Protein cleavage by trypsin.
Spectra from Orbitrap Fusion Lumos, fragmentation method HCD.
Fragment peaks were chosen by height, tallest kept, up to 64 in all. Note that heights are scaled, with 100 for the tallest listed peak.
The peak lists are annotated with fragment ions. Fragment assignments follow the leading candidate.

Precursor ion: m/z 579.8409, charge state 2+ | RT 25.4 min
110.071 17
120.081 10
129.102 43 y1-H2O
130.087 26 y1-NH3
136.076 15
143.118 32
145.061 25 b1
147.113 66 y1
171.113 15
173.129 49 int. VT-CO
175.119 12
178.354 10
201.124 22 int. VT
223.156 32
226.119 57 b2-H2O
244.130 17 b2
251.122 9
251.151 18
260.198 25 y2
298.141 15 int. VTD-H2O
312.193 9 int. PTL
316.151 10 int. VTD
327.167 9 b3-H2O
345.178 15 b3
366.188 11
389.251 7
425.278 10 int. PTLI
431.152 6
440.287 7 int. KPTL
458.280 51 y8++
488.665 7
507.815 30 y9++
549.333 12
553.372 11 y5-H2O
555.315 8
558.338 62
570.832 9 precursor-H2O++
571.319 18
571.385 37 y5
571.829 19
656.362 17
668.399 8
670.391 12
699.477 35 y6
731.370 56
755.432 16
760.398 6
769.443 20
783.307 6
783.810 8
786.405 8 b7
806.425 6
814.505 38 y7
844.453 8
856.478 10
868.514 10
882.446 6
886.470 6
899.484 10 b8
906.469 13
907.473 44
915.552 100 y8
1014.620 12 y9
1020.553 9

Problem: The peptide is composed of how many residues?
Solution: It contains 10 residues.

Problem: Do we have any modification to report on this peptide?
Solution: Yes (carbamylation on the N-terminus).

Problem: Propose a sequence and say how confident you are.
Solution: [Carbamyl]-TVTDKPTLIK
How sure: 90%
Alternatives: none found

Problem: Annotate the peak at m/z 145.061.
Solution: The signal at m/z 145.061 corresponds to b1, namely the first residue (T), charge 1+.

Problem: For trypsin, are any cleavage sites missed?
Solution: Zero missed sites.

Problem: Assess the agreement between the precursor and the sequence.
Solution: Theoretical m/z 579.8401; mass error +1.4 ppm.

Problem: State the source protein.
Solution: Transketolase-1, chloroplastic (TKL-1, Q8RWV0), residues 312 to 321; the same sequence is also encoded elsewhere (other genes: 1).